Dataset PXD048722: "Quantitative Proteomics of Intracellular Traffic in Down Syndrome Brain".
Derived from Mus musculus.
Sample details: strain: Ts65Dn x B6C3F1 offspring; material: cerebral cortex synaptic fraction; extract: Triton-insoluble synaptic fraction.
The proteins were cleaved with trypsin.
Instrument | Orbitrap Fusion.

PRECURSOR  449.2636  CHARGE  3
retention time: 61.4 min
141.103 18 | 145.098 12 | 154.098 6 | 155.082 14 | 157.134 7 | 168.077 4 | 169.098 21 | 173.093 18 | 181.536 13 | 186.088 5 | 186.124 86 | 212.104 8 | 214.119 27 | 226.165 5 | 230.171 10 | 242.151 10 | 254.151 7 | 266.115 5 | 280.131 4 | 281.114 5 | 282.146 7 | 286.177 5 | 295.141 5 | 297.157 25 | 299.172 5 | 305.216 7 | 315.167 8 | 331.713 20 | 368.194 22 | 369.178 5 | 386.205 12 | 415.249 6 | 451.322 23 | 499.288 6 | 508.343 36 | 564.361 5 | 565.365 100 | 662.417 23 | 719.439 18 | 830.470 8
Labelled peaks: 451.32 -> y1 +K(+304.21) | 226.17 -> y1^2 | 508.34 -> y2 +G | 565.37 -> y3 +G | 662.42 -> y4 +P | 331.71 -> y4^2 | 719.44 -> y5 +G | 214.12 -> b2 +NV | 315.17 -> b3 +T | 386.21 -> b4 +A | 499.29 -> b5 +I | 830.47 -> y6-NH3 | 297.16 -> b3-H2O | 368.19 -> b4-H2O | 369.18 -> b4-NH3 | 186.12 -> a2 | 145.10 -> int. TA-CO | 155.08 -> int. GP | 173.09 -> int. TA | 186.09 -> int. QG | 212.10 -> int. GPG | 242.15 -> int. IQ | 286.18 -> int. TAI | 299.17 -> int. IQG | 305.22 -> tag ion
Best candidate: NVTAIQGPGGK(+304.21) - near certain, 99%
Modified residues: a TMTpro tag on K11
Calculated monoisotopic mass: 1344.7686 Da
Share of listed intensity explained: 81%
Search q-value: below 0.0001
Source protein: Isocitrate dehydrogenase [NAD] subunit alpha, mitochondrial (Idh3a, Q9D6R2)
Protein positions: 67-77